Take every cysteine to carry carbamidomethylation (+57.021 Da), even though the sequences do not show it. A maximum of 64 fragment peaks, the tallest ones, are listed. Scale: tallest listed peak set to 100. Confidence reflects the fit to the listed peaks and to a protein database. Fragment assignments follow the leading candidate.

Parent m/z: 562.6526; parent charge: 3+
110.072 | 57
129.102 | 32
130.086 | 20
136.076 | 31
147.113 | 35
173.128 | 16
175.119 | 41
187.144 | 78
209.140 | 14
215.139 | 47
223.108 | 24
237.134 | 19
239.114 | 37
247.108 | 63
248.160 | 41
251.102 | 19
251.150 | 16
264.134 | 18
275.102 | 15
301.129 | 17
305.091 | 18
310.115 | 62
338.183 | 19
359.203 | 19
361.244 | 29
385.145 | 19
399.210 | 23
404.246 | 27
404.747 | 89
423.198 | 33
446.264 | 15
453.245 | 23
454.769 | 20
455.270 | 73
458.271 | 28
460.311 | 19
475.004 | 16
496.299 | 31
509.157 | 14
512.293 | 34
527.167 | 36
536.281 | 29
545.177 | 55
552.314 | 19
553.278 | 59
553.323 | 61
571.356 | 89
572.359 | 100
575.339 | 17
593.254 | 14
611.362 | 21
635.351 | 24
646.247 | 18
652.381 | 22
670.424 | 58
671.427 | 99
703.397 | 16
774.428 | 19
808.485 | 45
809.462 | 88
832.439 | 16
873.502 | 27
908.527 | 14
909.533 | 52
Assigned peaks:
- 175.119: y1+
- 399.210: y3+
- 512.293: y4+
- 611.362: y5+
- 809.462: y7+
- 310.115: b3+
- 423.198: b4+
- 536.281: b5+
- 635.351: b6+
- 110.072: immonium H
Top hit: DGHIIVK[+114.0429]PTVIHSR
Match probability: 0.99
PTMs: a diglycine remnant of ubiquitin on K7
Chemical formula: C74H124N24O21
Calculated mass: 1684.9373 Da
Explained intensity: 18%
Cleavages seen: 9 of 13
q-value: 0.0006
Residues whose order the peaks leave open: D1-H3, P8-T9, H12-S13
Probably mixed in: TLTHVIVSPR/2 at m/z 561.84, with b2+ 215.139, y3+ 359.203, b4+ 453.245, y4+ 458.271, b5+ 552.314, y5+ 571.356, y6+ 670.424, y8+ 908.527

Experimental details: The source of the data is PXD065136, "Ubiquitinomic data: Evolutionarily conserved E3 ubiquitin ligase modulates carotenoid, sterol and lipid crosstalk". The sample was obtained from Phaffia rhodozyma. The sample: strain: CBS 6938; material: cells; time: 12 h culture; extract: K-ε-GG ubiquitin remnant peptide enrichment. For digestion, trypsin was used. Run on Q Exactive HF-X, fragmented with HCD.